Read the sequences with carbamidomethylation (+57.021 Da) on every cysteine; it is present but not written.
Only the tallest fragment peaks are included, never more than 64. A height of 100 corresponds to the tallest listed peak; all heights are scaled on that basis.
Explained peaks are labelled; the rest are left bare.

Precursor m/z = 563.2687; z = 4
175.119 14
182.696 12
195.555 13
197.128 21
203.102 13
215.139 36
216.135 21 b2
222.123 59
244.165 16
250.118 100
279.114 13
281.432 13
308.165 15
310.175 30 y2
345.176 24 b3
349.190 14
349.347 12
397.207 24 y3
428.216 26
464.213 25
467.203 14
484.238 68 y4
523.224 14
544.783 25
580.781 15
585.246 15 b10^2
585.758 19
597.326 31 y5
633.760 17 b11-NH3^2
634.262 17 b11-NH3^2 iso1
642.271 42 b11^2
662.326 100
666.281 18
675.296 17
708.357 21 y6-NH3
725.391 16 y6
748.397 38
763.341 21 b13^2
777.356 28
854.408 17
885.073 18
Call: SKELTTEIDNNIEQISSYK + a calcium ion in place of two protons (+37.947 Da) (site open)
Reliability: 0.90
From protein: Keratin, type I cytoskeletal 10 (KRT10, P13645)
Position in protein: 344-362
Organism: Homo sapiens

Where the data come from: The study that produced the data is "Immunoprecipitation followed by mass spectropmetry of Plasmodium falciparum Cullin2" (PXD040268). The sample was obtained from Plasmodium falciparum 3D7. Sample conditions: material: asexual blood-stage parasites (saponin-isolated); extract: anti-HA immunoprecipitate. The protein sample was treated with trypsin for digestion. Precursors were fragmented using HCD; instrument: Q Exactive HF.